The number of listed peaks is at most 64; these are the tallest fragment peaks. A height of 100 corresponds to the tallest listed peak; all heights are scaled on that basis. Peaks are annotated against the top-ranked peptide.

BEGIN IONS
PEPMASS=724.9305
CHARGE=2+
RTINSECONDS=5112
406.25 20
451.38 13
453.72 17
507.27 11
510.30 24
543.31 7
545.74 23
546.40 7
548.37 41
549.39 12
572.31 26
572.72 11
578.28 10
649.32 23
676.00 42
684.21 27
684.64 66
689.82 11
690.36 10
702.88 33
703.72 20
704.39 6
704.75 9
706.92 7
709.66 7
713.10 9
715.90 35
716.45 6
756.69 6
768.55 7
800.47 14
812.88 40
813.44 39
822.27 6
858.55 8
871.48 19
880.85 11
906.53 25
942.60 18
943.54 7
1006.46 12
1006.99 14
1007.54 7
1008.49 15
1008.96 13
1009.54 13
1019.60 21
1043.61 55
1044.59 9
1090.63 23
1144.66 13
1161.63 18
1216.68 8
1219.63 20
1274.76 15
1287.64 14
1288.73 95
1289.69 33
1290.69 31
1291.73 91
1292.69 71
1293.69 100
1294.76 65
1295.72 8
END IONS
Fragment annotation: 543.31 = y5; 800.47 = y7; 871.48 = y8; 942.60 = y9; 1043.61 = y10; 406.25 = b1; 507.27 = b2; 578.28 = b3; 649.32 = b4; 906.53 = b6; 1019.60 = b7; 1090.63 = b8; 1161.63 = b9; 1274.76 = b10; 715.90 = parent-H2O++; 943.54 = y9 13C; 1044.59 = y10 13C
Suggested sequence: [TMTpro]-TTAAAWIAAIR
ID confidence: 99%
Elemental formula: C60[13C]7H110N16[15N]2O17
Precursor mass error: -0.5 ppm
Intensity explained: 22%
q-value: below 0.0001

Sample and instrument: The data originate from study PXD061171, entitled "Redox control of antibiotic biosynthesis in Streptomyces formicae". The biological material was derived from Streptomyces formicae. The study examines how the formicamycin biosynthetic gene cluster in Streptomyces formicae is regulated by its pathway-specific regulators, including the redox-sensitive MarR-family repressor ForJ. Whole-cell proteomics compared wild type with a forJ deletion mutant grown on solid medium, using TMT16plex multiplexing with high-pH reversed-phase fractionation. Sample conditions: material: whole-cell biomass; medium: SFM agar; time: 5 days growth. The digesting enzyme was trypsin. Setup: Orbitrap Eclipse, CID. The fragment scans are low resolution (about ±0.5 m/z).